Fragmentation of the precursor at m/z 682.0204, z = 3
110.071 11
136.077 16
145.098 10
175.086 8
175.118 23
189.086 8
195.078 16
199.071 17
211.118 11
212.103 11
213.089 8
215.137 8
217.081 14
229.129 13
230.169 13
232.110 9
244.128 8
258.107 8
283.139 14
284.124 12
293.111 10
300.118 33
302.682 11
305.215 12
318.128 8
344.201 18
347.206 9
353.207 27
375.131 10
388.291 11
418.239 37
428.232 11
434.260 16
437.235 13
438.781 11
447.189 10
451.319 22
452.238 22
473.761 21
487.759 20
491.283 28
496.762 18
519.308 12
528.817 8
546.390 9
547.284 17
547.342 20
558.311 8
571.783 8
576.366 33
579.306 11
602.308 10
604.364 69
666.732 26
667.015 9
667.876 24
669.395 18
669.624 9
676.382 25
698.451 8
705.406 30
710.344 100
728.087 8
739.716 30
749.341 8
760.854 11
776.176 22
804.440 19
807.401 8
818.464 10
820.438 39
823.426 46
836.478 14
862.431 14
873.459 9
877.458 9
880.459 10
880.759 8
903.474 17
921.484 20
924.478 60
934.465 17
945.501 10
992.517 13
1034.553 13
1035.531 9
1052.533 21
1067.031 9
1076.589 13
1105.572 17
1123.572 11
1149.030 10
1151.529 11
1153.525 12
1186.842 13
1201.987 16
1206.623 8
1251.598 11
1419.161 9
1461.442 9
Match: [TMTpro]-EGITDTAQTIYETAAR
Probability: 99%
Modifications: a TMTpro tag on the N-terminus; Mass error: -2.5 ppm; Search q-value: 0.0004; Source protein: Autophagy-related protein 2 homolog B (ATG2B, Q96BY7); Protein positions: 2002-2017
Ions assigned:
| m/z | ion |
|---|---|
| 175.12 | y1 |
| 418.24 | y4 |
| 547.28 | y5 |
| 710.34 | y6 |
| 823.43 | y7 |
| 924.48 | y8 |
| 1052.53 | y9 |
| 1123.57 | y10 |
| 434.26 | b1 |
| 491.28 | b2 |
| 604.36 | b3 |
| 705.41 | b4 |
| 820.44 | b5 |
| 921.48 | b6 |
| 992.52 | b7 |
| 229.13 | y2-NH3 |
| 1035.53 | y9-NH3 |
| 1105.57 | y10-H2O |
| 1206.62 | y11-H2O |
| 903.47 | b6-H2O |
| 576.37 | a3 |
| 244.13 | internal-TAA |
| 300.12 | internal-TDT-H2O |
| 318.13 | internal-TDT |
| 136.08 | imm Y |
| 305.22 | cleaved tag |

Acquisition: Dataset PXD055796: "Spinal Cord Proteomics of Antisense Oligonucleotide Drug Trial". Sample source (organism): Homo sapiens. Sample conditions: run type: fraction series; material: spinal cord tissue; extract: high-pH reversed-phase peptide fraction; fraction: 58. Enzyme: trypsin. These are HCD spectra acquired on Orbitrap Astral.